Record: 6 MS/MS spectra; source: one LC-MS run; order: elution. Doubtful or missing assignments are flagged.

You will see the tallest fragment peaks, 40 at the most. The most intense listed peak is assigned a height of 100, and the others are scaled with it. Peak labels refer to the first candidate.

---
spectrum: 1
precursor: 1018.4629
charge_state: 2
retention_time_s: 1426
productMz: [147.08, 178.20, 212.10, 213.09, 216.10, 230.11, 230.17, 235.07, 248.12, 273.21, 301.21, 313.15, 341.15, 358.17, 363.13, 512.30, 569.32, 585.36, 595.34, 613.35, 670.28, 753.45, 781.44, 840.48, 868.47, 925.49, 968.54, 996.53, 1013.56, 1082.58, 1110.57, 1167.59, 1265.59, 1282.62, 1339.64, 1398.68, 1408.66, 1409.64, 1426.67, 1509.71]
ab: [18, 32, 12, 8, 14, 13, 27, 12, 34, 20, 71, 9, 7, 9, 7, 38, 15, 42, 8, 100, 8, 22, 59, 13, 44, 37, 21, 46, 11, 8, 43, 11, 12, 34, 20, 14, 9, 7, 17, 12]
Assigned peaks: y1 at 147.08 | y2 at 248.12 | b1 at 301.21 | b3 at 512.30 | b4 at 613.35 | b6 at 781.44 | b7 at 868.47 | b8 at 925.49 | b9 at 996.53 | b10 at 1110.57 | b11 at 1167.59 | b12 at 1282.62 | b13 at 1339.64 | b14 at 1426.67 | y2-18 at 230.11 | y3-18 at 358.17 | b4-18 at 595.34 | b12-17 at 1265.59 | b14-18 at 1408.66 | b14-17 at 1409.64 | b15-64 at 1509.71 | a1 at 273.21 | a4 at 585.36 | a6 at 753.45 | a7 at 840.48 | a9 at 968.54 | a10 at 1082.58 | a14 at 1398.68 | int PN at 212.10 | int NT at 216.10 | int SM[Oxidation] at 235.07 | int PNT at 313.15 | int M[Oxidation]SQ at 363.13 | intact tag at 230.17
Peptide: [TMT6plex]-APNTPASGANGDGSM[Oxidation]SQTQ (confidence 0.99)
Formula: C77[13C]4H131N24[15N]O34S; Explained intensity: 91%; Cleavage: one end was not made by the enzyme; Residues the ladder does not order: P2-N3, P5-A6, M15-Q17

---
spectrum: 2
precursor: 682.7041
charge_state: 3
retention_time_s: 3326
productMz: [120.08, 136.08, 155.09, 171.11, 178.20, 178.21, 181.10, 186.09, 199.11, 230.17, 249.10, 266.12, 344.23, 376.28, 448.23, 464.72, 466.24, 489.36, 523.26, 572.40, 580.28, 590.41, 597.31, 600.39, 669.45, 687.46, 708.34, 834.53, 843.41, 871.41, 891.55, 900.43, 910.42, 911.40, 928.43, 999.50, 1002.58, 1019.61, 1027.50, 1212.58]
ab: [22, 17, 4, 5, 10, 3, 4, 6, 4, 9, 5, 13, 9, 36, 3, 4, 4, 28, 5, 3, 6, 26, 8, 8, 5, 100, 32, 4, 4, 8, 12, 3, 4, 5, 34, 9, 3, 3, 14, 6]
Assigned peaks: y1 at 376.28 | y2 at 489.36 | y3 at 590.41 | y4 at 687.46 | y4(2+) at 344.23 | y5 at 834.53 | y6 at 891.55 | y7 at 1019.61 | b2 at 266.12 | b4 at 466.24 | b5 at 523.26 | b6 at 580.28 | b7 at 708.34 | b8 at 871.41 | b9 at 928.43 | b9(2+) at 464.72 | b10 at 1027.50 | b12 at 1212.58 | y3-18 at 572.40 | y4-18 at 669.45 | y7-17 at 1002.58 | b2-17 at 249.10 | b4-18 at 448.23 | b9-18 at 910.42 | b9-17 at 911.40 | a8 at 843.41 | a9 at 900.43 | a10 at 999.50 | int LG at 171.11 | int PT-18 at 181.10 | int GQ at 186.09 | int PT at 199.11 | imm(F) at 120.08 | imm(Y) at 136.08 | intact tag at 230.17
Peptide: HQSLGGQYGVQGFPTIK[TMT6plex] (confidence 0.99)
Formula: C90[13C]4H145N24[15N]O26; Explained intensity: 93%; Residues the ladder does not order: H1-Q2, S3-L4

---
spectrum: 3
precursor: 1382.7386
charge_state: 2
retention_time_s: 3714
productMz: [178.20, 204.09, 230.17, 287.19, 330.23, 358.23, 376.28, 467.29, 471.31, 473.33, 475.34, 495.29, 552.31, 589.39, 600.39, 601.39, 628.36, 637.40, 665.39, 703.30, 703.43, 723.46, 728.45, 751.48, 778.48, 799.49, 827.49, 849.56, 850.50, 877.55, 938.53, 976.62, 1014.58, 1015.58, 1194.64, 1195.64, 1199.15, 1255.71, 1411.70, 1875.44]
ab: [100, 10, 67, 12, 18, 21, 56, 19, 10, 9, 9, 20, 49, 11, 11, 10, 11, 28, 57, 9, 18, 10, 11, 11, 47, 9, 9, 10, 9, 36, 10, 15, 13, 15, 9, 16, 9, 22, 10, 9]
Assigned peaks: y1 at 376.28 | y2 at 475.34 | y3 at 589.39 | y4 at 703.43 | y5 at 850.50 | y8 at 1194.64 | b1 at 287.19 | b2 at 358.23 | b3 at 495.29 | b4 at 552.31 | b5 at 665.39 | b6 at 778.48 | b7 at 877.55 | b8 at 976.62 | a2 at 330.23 | a3 at 467.29 | a5 at 637.40 | a7 at 849.56 | intact tag at 230.17 | y8 M+1 at 1195.64
Peptide: [TMT6plex]-GAHGIIVVYDVTDQESFNNVK[TMT6plex] picked at isotope +1 (confidence 0.99)
Formula: C118[13C]8H197N29[15N]2O38; Explained intensity: 63%; Residues the ladder does not order: Y9-D13, Q14-S16

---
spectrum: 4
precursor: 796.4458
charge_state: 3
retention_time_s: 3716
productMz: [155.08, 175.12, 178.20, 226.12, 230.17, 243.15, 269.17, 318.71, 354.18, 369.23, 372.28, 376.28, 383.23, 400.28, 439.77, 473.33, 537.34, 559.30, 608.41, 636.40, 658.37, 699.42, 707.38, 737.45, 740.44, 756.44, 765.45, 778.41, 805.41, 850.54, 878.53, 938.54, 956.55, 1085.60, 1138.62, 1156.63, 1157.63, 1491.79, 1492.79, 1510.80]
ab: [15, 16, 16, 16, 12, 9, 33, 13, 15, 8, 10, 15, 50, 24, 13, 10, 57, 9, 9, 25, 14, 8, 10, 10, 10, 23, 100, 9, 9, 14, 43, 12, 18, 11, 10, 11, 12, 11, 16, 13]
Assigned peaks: y1 at 175.12 | y6 at 699.42 | y7 at 756.44 | y9 at 956.55 | y10 at 1085.60 | y11 at 1156.63 | b2 at 400.28 | b3 at 537.34 | b3(2+) at 269.17 | b4 at 636.40 | b4(2+) at 318.71 | b5 at 765.45 | b5(2+) at 383.23 | b6 at 878.53 | b6(2+) at 439.77 | y9-18 at 938.54 | y11-18 at 1138.62 | y15-18 at 1491.79 | a2 at 372.28 | a4 at 608.41 | a5 at 737.45 | a6 at 850.54 | int PG at 155.08 | int PGA at 226.12 | int PGAQ at 354.18 | intact tag at 230.17 | y11 M+1 at 1157.63 | y15-18 M+1 at 1492.79
Peptide: [TMT6plex]-GIHVEIPGAQAESLGP[Oxidation]LQVAR (confidence 0.70)

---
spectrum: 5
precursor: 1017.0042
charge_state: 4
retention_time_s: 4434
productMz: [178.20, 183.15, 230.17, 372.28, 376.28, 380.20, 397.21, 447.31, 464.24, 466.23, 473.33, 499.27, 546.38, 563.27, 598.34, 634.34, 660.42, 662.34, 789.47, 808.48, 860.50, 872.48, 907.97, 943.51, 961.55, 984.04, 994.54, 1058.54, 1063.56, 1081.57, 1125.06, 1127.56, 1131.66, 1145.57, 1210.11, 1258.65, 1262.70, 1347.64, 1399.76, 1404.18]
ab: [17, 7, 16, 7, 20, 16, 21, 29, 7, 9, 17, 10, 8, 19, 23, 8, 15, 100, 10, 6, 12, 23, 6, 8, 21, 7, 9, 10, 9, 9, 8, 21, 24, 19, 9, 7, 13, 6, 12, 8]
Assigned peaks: y1 at 376.28 | y2 at 447.31 | y3 at 546.38 | y4 at 660.42 | y5 at 789.47 | y6 at 860.50 | y7 at 961.55 | y9 at 1131.66 | y10 at 1262.70 | y11 at 1399.76 | y18(2+) at 1125.06 | y20(2+) at 1210.11 | y22(2+) at 1347.64 | y23(2+) at 1404.18 | b3 at 563.27 | b4 at 662.34 | b6 at 872.48 | b7 at 943.51 | b8 at 1058.54 | b9 at 1145.57 | b10 at 1258.65 | b3-64 at 499.27 | b4-64 at 598.34 | b6-64 at 808.48 | b8-64 at 994.54 | b9-64 at 1081.57 | b9-18 at 1127.56 | a4 at 634.34 | int PLAD at 397.21 | intact tag at 230.17
Peptide: [TMT6plex]-M[Oxidation]GEVPLADSILC[Carbamidomethyl]DGLTDAFHN[Deamidated]YHMGITAENVAK[TMT6plex] (confidence 0.80) / [TMT6plex]-M[Oxidation]GEVPLADSILC[Carbamidomethyl]DGLTDAFHNYHMGITAENVAK[TMT6plex] picked at isotope +1 (confidence 0.10)

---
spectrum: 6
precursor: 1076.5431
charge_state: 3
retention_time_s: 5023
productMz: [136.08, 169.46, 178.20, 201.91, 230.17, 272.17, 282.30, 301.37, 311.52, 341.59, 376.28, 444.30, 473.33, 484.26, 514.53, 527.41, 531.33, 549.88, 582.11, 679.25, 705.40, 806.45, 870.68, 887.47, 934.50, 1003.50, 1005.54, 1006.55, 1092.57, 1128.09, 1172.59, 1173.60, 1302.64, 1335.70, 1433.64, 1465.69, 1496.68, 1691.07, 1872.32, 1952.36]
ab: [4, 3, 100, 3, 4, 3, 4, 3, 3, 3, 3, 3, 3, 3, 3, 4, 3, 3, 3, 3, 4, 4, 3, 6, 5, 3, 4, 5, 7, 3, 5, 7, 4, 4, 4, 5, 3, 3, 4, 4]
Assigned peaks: -
Peptide: none found

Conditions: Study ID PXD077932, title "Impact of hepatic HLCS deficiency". Organism: Mus musculus. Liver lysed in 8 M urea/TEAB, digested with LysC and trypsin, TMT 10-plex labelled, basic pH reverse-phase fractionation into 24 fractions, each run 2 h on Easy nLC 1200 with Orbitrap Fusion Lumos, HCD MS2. Digestion enzyme: trypsin. Setup: Orbitrap Fusion Lumos, HCD.